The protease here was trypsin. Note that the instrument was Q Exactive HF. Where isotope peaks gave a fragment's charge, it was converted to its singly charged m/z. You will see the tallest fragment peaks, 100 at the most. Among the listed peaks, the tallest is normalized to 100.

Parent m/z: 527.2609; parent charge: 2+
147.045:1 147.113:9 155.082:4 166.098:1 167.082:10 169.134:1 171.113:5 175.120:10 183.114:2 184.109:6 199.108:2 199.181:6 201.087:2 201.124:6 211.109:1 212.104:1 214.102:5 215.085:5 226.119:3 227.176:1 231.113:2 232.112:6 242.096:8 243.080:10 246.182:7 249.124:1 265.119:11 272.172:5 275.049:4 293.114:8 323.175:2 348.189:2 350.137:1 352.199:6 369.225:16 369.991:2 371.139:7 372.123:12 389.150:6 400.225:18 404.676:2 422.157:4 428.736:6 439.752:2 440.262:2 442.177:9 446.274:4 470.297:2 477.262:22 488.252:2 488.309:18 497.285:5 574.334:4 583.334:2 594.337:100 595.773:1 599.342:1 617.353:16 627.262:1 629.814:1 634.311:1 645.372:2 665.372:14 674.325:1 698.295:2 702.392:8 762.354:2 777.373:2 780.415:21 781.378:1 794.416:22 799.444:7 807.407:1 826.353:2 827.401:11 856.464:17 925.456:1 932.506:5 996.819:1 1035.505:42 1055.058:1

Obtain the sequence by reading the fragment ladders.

Since the precursor at m/z 527.2609 has charge 2+, its neutral mass is 1052.507 Da.

Reading from the C-terminal end, the y series starts at water plus a proton (19.018):
y1 175.120: +156.102 = R
y2 272.172: +97.052 = P
y3 369.225: +97.053 = P
y4 440.262: +71.037 = A
y5 497.285: +57.023 = G
y6 594.337: +97.052 = P
y7 665.372: +71.035 = A
y8 794.416: +129.044 = E
y9 925.456: +131.040 = M
Interval from the last y ion to the full peptide (MH+): 128.06 = Q

Spectrum assigned to QMEAPGAPPR (calc. 1052.507 Da).

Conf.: almost certain
Peaks accounted for: y6 594.337, y8 794.416, y3 369.225, y7 665.372, b3-NH3 372.123, y1 175.120, b2-NH3 243.080, b4-H2O 442.177, b2-H2O 242.096, b3-H2O 371.139, y3-NH3 352.199, a2 232.112, b3 389.150, y2 272.172, y5 497.285, int PG 155.082, int APG 226.119, int PGAP 323.175, y4 440.262, int EA 201.087, y9 925.456